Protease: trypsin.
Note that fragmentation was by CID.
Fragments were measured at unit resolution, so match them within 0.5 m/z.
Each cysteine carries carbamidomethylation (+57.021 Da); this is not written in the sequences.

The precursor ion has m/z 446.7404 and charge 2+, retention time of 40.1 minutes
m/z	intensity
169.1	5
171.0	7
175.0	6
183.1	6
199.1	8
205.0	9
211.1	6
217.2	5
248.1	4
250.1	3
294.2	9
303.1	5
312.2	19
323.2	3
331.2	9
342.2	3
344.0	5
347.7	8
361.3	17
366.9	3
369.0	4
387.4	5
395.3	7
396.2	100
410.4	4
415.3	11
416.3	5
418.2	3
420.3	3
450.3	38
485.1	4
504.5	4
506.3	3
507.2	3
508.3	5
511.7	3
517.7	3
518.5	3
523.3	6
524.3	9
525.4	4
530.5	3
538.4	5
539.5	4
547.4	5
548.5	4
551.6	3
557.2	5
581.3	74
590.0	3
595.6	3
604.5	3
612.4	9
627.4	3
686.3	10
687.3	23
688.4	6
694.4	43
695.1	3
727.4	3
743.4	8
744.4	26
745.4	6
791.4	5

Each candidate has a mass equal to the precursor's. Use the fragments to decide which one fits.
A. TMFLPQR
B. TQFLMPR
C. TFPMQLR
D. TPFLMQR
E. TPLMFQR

It is E, TPLMFQR. b and y ions with a match: 5 for A, 3 for B, 5 for C, 9 for D and 11 for E.

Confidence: very high, 99%
Peak assignments: y1+ 175.0, b2+ 199.1, b3-H2O+ 294.2, b3+ 312.2, y6++ 396.2, a4+ 415.3, y3+ 450.3, y4+ 581.3, y5+ 694.4, y6+ 791.4